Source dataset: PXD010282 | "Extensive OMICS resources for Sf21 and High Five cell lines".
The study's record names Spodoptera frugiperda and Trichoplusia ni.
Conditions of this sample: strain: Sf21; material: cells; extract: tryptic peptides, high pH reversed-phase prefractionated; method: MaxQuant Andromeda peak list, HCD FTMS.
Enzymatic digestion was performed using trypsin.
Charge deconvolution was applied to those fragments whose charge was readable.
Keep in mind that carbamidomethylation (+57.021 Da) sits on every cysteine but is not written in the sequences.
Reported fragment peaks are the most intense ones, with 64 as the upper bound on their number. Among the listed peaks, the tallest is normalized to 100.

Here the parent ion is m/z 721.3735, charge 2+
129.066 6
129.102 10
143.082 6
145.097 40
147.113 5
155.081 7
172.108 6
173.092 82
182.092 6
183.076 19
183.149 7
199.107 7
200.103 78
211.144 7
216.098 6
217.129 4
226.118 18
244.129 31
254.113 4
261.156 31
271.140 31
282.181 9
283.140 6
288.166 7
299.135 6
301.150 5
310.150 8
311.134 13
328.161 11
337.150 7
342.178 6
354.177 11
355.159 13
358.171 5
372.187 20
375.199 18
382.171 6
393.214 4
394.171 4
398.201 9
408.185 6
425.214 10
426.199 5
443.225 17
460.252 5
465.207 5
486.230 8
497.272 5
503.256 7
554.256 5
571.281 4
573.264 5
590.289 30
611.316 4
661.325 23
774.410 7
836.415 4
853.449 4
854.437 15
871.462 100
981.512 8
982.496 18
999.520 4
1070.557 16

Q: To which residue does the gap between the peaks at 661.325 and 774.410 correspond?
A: Gap 113.085: leucine or isoleucine (L/I), residue mass 113.084.

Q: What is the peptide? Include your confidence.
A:
* TAAQAQPLASQNNK	0.99

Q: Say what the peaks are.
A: 147.113 (y1), 261.156 (y2), 375.199 (y3), 503.256 (y4), 590.289 (y5), 661.325 (y6), 774.410 (y7), 871.462 (y8), 999.520 (y9), 1070.557 (y10), 173.092 (b2), 244.129 (b3), 372.187 (b4), 443.225 (b5), 571.281 (b6), 129.102 (y1-H2O), 358.171 (y3-NH3), 486.230 (y4-NH3), 573.264 (y5-NH3), 853.449 (y8-H2O), 854.437 (y8-NH3), 981.512 (y9-H2O), 982.496 (y9-NH3), 155.081 (b2-H2O), 226.118 (b3-H2O), 354.177 (b4-H2O), 355.159 (b4-NH3), 425.214 (b5-H2O), 426.199 (b5-NH3), 554.256 (b6-NH3), 145.097 (a2), 143.082 (internal AA), 172.108 (internal AQ-CO), 183.149 (internal PL-CO), 200.103 (internal AQ), 211.144 (internal PL), 216.098 (internal SQ), 271.140 (internal AAQ), 282.181 (internal PLA), 328.161 (internal QAQ), 342.178 (internal AAQA), 497.272 (internal PLASQ), 611.316 (internal PLASQN)

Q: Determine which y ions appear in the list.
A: y1, y2, y3, y4, y5, y6, y7, y8, y9 and y10.

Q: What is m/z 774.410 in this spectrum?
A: Peak at m/z 774.410, assigned y7: the last 7 residues (LASQNNK), charge 1+.